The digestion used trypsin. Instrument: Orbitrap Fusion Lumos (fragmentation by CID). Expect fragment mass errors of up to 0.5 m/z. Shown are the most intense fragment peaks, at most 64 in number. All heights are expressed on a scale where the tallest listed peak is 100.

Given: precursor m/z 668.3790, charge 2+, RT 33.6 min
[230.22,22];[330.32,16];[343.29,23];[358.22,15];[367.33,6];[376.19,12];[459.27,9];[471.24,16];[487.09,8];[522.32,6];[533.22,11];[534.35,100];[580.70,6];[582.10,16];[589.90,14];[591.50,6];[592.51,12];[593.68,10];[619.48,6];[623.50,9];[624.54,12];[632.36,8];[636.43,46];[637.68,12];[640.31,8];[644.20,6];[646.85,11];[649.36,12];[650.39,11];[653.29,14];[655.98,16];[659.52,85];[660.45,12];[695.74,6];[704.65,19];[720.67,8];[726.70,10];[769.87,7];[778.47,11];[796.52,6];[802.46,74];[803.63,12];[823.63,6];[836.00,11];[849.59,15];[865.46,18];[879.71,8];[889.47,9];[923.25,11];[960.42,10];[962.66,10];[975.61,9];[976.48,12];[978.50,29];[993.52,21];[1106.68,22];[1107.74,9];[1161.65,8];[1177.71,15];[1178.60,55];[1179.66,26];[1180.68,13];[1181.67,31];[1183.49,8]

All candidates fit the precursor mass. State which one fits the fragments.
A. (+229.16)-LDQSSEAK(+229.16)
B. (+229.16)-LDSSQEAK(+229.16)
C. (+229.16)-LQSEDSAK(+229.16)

Option C. In terms of matched b and y ions, the counts are 5 for A, 7 for B and 11 for C.

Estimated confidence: 0.99
Assignments: b1 = 343.29; y1-H2O = 358.22; y1 = 376.19; b2 = 471.24; y3 = 534.35; y4-NH3 = 632.36; y4 = 649.36; precursor-H2O++ = 659.52; y5 = 778.47; b5 = 802.46; b5 13C = 803.63; y6 = 865.46; b6 = 889.47; b7 = 960.42; y7-NH3 = 976.48; y7 = 993.52